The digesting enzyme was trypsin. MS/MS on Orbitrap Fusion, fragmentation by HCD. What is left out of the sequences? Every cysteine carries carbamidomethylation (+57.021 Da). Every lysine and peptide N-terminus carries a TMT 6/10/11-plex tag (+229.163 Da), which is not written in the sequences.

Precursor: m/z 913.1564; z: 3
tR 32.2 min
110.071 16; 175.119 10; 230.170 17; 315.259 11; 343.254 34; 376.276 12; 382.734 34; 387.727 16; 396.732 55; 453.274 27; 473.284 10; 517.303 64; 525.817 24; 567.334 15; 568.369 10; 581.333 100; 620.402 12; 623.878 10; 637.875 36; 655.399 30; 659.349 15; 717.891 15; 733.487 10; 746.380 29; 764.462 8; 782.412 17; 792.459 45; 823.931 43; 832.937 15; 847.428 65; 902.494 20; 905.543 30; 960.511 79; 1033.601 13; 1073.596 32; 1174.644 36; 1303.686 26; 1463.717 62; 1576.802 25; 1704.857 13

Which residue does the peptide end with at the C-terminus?
Arginine (R)

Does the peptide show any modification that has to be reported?
The answer is no.

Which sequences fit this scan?
IPQSHIQQICETILTSGENLAR
Confidence: very strong

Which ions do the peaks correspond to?
581.333 b8(2+) | 960.511 y9 | 847.428 y8 | 517.303 b7(2+) | 1463.717 y13 | 396.732 b5(2+) | 792.459 b5 | 823.931 b12-18(2+) | 637.875 b9(2+) | 1174.644 y11 | 343.254 b1 | 1073.596 y10 | 905.543 b6 | 655.399 b4 | 746.380 y7 | 453.274 b6(2+) | 1303.686 y12 | 1576.802 y14 | 230.170 tag ion | 782.412 b11(2+) | 110.071 imm H | 387.727 b5-18(2+) | 832.937 b12(2+) | 717.891 b10(2+) | 659.349 y6 | 1033.601 b7 | 1704.857 y15 | 315.259 a1 | 473.284 y4 | 175.119 y1 | 568.369 b3 | 764.462 a5

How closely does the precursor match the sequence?
m/z (calc) = 913.1550; error = +1.5 ppm.

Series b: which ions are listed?
b1, b3, b4, b5, b6, b7, b8, b9, b10, b11 and b12.

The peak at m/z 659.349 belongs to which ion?
m/z 659.349 is labelled y6, which refers to the last 6 residues (GENLAR), charge 1+.

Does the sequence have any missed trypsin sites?
No.